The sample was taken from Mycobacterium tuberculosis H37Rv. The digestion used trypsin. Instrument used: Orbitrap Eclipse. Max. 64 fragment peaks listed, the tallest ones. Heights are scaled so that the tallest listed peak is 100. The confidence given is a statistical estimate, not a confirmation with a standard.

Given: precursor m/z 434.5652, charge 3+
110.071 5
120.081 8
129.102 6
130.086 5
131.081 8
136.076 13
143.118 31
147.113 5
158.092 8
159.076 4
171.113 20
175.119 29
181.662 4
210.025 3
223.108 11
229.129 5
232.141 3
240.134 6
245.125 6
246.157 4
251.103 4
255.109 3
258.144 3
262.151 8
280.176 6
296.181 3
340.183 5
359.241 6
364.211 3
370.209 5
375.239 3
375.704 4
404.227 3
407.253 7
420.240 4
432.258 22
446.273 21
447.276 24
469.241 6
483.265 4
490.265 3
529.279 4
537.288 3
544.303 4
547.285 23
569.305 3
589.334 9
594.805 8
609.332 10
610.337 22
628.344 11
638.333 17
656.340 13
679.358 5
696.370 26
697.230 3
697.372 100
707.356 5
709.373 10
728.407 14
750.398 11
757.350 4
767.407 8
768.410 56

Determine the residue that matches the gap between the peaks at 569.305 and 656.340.
The observed gap, 87.035, agrees with the residue mass of serine (S), 87.032.

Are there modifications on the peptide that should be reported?
No, there is none to report.

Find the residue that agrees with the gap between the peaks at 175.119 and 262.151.
Peak-to-peak difference 87.032; matches serine (S), residue mass 87.032.

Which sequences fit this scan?
IDRPSSVDGISR
Confidence: near certain, 99%

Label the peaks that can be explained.
158.09: y1-17; 175.12: y1; 245.13: y2-17; 262.15: y2; 375.24: y3; 432.26: y4; 529.28: y5-18; 537.29: y10^2+; 547.29: y5; 569.31: b5; 594.81: y11^2+; 628.34: y6-18; 638.33: b6-18; 656.34: b6
Likely also present: VASYSLAR (2+), giving 171.11: b2; 246.16: y2; 258.14: b3; 359.24: y3; 446.27: y4; 609.33: y5; 696.37: y6; 767.41: y7